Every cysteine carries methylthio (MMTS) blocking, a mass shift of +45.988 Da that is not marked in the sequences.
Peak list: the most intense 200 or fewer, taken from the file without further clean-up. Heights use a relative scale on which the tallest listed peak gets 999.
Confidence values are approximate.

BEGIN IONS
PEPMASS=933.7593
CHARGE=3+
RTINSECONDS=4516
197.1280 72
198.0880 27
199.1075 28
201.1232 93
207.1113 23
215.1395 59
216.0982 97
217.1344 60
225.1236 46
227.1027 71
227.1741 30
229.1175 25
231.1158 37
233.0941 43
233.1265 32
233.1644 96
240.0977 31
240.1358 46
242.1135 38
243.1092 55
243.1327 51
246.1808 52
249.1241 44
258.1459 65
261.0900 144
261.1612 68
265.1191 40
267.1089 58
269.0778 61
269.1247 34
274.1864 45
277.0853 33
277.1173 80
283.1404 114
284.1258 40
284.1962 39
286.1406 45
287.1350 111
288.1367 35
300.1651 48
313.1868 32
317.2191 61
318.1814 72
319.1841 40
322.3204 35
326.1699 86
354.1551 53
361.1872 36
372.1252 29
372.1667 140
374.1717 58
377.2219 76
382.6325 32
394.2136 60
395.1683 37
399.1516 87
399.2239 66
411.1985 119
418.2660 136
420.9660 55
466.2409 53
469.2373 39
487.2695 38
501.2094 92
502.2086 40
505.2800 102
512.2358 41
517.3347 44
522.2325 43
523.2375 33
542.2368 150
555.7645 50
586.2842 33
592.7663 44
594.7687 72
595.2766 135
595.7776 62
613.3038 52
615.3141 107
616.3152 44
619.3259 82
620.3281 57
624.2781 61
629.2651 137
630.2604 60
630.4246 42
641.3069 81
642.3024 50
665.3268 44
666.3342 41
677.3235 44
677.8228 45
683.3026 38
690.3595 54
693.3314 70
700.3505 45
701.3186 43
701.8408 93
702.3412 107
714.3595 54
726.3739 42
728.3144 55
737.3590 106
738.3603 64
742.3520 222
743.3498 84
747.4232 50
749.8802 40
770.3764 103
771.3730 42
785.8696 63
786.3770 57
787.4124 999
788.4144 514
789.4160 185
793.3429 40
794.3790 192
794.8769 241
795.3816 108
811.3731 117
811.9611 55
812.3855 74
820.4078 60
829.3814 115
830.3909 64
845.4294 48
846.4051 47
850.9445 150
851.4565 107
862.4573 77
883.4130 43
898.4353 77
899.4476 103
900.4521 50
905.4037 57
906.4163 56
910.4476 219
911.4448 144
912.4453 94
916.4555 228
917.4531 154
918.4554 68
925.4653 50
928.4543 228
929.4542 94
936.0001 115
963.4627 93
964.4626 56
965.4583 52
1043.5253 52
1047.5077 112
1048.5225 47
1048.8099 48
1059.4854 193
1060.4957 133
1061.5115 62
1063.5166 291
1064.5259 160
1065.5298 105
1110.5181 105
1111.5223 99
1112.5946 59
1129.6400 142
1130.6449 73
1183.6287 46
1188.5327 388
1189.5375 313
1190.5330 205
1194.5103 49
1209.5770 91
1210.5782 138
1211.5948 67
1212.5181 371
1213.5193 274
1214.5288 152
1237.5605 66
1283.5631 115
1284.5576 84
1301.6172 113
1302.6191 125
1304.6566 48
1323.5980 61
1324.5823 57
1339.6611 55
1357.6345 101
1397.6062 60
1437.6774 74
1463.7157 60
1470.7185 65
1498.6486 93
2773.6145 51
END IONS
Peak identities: none
Likeliest peptide: none found

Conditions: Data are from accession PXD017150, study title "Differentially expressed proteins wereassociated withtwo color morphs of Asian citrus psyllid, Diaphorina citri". Sample: Diaphorina citri. Protease: trypsin. Which instrument? Q Exactive.